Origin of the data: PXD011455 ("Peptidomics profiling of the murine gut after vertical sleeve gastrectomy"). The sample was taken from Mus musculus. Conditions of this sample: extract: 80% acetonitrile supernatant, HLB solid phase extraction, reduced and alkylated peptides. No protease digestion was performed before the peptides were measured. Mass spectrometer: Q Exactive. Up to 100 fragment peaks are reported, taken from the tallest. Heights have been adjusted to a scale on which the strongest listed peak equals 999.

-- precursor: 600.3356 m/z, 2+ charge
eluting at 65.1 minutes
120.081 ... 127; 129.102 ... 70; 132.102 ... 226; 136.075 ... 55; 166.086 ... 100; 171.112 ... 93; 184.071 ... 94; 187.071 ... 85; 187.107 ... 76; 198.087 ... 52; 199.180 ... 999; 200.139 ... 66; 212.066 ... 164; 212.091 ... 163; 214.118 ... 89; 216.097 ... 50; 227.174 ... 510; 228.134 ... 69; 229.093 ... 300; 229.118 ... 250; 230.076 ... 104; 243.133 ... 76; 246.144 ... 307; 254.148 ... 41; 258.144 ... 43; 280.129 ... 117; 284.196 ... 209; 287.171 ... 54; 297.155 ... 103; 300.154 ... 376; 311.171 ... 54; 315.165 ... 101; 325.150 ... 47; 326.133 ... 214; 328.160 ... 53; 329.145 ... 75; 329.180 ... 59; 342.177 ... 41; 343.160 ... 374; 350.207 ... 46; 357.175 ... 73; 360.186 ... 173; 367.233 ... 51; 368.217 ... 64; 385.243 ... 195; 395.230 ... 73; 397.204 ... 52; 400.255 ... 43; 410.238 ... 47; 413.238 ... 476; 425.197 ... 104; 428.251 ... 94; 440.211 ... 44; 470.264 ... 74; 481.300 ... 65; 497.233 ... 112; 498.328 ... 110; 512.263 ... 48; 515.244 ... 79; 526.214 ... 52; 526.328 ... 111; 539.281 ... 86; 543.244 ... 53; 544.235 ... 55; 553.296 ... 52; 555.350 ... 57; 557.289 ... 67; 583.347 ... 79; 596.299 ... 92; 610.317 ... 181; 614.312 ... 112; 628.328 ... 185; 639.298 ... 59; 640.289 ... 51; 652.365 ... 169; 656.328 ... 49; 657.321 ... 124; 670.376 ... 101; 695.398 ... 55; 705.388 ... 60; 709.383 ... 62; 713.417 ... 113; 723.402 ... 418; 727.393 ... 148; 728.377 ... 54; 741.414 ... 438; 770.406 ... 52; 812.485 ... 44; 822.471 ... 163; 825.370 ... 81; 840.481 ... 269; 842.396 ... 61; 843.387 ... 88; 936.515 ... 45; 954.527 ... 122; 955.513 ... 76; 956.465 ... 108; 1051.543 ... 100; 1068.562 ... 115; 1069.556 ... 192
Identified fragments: a2 = 199.18, b2 = 227.17, b4 = 413.24, b8 = 741.41, b8-H2O = 723.40, int(LGE) = 300.15, y3-NH3 = 343.16, y2 = 246.14, int(NN) = 229.09, b9 = 840.48, y2-NH3 = 229.12, y1 = 132.10, b3 = 284.20, a4 = 385.24, y11-NH3 = 1069.56, y3 = 360.19, b7-H2O = 652.37, b9-H2O = 822.47, y7-NH3 = 657.32, b10 = 954.53, b11 = 1068.56, a8 = 713.42, b5 = 526.33, a5 = 498.33, y10-NH3 = 956.47, int(GSAV) = 315.17, b7 = 670.38, b11-NH3 = 1051.54, int(LG) = 171.11, int(VN) = 214.12, int(GE) = 187.07, b6 = 583.35, int(EL) = 243.13, b4-H2O = 395.23, int(GELG) = 357.18, y2-H2O = 228.13, int(LGSA) = 329.18, a6 = 555.35, int(VNN) = 328.16, y8-NH3 = 770.41, int(GSA-H2O) = 198.09, int(GSA) = 216.10, y7-H2O = 656.33, b10-H2O = 936.52, a9 = 812.49, int(LGS) = 258.14, y3-H2O = 342.18
Best candidate: LLGELGSAVNNL
Conf.: confident, 99%
Modified residues: none
Molecular formula: C52H90N14O18
Calculated mass: 1198.6558 Da
Mass error: +0.7 ppm
Share of listed intensity explained: 66%
Bond coverage: 10 of 11
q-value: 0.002
From protein: BPI fold-containing family A member 2 (Bpifa2, P07743)
Location: 21-32
Organism: Mus musculus
Observed mass: 1198.657 Da
Order taken from the database: none